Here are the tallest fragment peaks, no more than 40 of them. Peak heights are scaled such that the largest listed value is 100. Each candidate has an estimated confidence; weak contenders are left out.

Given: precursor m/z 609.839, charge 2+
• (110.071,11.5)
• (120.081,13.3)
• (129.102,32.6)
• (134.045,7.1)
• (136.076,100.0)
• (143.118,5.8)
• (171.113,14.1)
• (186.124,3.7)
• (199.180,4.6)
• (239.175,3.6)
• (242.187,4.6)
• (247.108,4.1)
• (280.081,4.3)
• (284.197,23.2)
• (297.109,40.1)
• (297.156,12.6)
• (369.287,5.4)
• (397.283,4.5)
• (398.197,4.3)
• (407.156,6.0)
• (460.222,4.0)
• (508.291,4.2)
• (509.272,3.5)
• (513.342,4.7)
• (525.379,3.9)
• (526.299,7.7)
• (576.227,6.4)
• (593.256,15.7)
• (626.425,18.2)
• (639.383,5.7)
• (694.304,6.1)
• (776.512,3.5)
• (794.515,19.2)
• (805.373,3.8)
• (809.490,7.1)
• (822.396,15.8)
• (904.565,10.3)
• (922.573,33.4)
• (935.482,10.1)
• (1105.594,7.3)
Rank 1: LGLLKTPAQYD
Confidence: 99%
Mods: none
Calculated mass: 1217.6656 Da
Cleavages seen: 9 of 10
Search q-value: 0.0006
Neutral mass: 1217.663 Da
Residues whose order the peaks leave open: P7-A8
Interpreted peaks:
134.045,y(1)
297.109,y(2)
593.256,y(5)
694.304,y(6)
822.396,y(7)
935.482,y(8)
1105.594,y(10)
171.113,b(2)
284.197,b(3)
397.283,b(4)
525.379,b(5)
626.425,b(6)
794.515,b(8)
922.573,b(9)
407.156,y(3)-H2O
576.227,y(5)-NH3
805.373,y(7)-NH3
776.512,b(8)-H2O
904.565,b(9)-H2O
143.118,a(2)
369.287,a(4)
242.187,int(LK)
297.156,int(PAQ)
460.222,int(PAQY)
136.076,immonium Y

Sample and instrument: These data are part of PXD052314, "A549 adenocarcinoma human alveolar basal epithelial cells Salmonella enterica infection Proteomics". Species listed for the study: Escherichia coli and Homo sapiens. Sample details: strain: A549; material: cells. The peptides under study were measured in the absence of a protease digestion step. Spectra were acquired by HCD fragmentation; the instrument was Orbitrap Exploris 480.